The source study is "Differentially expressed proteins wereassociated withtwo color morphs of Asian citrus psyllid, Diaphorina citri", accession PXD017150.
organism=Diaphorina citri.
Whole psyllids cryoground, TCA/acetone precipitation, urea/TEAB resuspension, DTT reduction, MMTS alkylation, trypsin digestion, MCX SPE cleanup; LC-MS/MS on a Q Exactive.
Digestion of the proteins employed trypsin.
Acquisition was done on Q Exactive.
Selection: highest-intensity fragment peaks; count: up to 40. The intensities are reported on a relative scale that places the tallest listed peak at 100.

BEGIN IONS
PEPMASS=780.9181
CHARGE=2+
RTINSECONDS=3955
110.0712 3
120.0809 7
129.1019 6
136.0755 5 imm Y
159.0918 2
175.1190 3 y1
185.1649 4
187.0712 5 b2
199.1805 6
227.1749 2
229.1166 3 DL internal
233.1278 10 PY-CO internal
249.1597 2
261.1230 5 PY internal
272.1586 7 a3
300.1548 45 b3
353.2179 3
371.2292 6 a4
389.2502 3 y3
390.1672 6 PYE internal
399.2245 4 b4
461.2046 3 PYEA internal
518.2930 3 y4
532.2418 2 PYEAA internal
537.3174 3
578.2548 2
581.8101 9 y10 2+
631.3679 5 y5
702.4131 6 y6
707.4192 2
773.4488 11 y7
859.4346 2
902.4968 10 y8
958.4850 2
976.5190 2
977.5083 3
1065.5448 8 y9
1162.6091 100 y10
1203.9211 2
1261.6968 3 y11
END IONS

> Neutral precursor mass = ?
Multiplying (m/z − 1.00728) by 2 gives a neutral mass of 1559.822 Da.

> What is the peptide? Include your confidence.
ADLVPYEAALELTR
Probability correct: 0.99